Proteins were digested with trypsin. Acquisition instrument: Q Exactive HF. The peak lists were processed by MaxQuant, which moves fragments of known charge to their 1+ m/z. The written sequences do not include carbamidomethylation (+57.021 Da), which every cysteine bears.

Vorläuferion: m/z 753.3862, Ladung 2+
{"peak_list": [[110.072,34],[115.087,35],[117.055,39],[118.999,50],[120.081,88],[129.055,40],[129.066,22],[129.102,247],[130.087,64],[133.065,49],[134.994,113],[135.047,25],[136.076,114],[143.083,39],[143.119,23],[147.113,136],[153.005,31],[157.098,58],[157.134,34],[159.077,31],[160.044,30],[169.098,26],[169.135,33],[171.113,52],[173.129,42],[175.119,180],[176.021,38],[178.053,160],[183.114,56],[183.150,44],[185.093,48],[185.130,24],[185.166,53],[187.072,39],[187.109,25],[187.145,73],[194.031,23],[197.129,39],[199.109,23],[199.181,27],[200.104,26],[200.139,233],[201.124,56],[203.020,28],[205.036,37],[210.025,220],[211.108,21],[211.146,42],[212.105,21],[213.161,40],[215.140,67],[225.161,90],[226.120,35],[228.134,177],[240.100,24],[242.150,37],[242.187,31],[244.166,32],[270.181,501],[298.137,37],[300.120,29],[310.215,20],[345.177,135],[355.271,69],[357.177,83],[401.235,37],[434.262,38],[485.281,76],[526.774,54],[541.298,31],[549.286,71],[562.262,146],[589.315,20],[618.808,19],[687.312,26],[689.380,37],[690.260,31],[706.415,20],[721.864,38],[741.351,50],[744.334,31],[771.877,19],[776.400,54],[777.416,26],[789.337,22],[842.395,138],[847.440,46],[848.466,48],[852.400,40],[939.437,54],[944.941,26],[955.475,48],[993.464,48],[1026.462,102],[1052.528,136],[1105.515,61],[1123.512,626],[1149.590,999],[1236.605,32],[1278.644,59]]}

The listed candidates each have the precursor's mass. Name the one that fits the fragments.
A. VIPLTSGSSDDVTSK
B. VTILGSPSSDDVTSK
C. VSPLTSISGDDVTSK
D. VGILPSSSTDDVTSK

D. Number of matched b and y ions: 5 for A, 4 for B, 4 for C and 12 for D.

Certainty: almost certain
Peak identities: a2+ (129.102) | y1-NH3+ (130.087) | y1+ (147.113) | b2+ (157.098) | a3+ (242.187) | b3+ (270.181) | y4+ (434.262) | y5+ (549.286) | y11++ (562.262) | y12++ (618.808) | y8+ (852.400) | y9+ (939.437) | y10+ (1026.462) | y11-H2O+ (1105.515) | y11+ (1123.512) | y12+ (1236.605)